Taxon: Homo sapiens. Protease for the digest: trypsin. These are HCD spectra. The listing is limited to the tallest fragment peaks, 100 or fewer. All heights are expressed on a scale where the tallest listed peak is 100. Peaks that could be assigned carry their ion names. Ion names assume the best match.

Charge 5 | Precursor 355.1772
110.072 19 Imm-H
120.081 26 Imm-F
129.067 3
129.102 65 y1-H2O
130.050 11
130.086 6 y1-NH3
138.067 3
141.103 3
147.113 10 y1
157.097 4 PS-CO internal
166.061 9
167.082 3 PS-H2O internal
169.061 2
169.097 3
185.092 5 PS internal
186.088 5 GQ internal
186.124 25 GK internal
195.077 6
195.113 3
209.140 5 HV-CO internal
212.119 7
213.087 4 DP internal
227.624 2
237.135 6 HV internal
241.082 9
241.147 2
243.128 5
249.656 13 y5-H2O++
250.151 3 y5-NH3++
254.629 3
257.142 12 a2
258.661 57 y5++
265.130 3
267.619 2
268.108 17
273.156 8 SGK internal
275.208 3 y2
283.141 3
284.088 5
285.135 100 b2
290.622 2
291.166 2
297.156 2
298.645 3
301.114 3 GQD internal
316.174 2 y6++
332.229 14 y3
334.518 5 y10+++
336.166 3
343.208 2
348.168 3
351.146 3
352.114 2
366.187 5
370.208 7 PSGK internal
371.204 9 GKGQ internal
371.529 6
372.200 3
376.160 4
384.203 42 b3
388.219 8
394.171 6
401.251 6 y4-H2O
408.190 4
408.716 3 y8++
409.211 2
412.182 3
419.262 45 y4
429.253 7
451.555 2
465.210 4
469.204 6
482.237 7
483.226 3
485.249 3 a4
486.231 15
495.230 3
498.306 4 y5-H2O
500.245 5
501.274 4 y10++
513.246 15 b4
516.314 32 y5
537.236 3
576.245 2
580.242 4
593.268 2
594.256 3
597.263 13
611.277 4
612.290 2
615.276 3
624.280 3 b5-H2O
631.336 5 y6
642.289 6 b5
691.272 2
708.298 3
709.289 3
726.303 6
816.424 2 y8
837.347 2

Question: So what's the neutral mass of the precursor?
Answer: The calculation (m/z − 1.00728) × 5 returns 1770.850 Da.

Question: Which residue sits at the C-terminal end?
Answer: K = lysine.

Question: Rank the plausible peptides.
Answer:
1. FHVEEEGKGQDPSGKK, probability 99%